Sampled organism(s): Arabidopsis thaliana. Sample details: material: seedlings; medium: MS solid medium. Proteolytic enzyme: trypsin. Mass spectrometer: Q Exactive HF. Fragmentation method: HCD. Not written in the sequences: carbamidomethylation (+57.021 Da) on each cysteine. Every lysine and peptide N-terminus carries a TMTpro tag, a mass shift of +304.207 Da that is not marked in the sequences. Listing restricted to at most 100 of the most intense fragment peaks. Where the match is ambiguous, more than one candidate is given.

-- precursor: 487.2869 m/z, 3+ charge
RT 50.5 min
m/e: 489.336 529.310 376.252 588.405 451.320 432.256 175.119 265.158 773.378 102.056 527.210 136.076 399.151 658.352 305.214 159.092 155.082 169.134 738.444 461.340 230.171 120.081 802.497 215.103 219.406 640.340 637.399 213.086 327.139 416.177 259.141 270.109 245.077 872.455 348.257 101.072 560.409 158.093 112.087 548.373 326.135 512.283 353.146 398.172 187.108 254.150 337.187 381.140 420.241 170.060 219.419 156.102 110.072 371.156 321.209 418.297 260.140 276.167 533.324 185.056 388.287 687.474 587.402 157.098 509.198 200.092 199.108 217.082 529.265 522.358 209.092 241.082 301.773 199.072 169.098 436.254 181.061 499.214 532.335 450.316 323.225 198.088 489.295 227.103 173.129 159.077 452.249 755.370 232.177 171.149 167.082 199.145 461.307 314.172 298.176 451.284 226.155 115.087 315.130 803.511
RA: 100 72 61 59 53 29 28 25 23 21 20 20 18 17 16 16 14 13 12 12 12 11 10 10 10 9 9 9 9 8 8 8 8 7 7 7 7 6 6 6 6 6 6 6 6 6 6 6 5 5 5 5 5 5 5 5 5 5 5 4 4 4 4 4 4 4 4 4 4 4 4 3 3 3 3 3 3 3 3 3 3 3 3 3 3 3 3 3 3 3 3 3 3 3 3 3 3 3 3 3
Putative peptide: AIVVDEPGVTR
How sure: 0.99
Monoisotopic mass: 1458.8367 Da
Mass error: +1.5 ppm
Intensity explained: 61%
Cleavages seen: 9 of 10
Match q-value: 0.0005
Fragment assignments:
y1	175.12
y2	276.17
y4	432.26
y5	529.31
y5²⁺	265.16
y6	658.35
y7	773.38
y8	872.46
b1	376.25
b2	489.34
b3	588.41
b4	687.47
b5	802.50
y1-NH3	158.09
y2-NH3	259.14
y5-NH3	512.28
y6-H2O	640.34
y7-H2O	755.37
a1	348.26
a2	461.34
a3	560.41
internal-PG	155.08
internal-GV	157.10
internal-VV-CO	171.15
internal-VD-CO	187.11
internal-EP-CO	199.11
internal-VV	199.15
internal-EP-H2O	209.09
internal-VD	215.10
internal-DE-CO	217.08
internal-EP	227.10
internal-DE	245.08
internal-PGV	254.15
internal-VVD	314.17
internal-DEPG	399.15
immonium E	102.06
immonium R-NH3	112.09
tag ion	305.21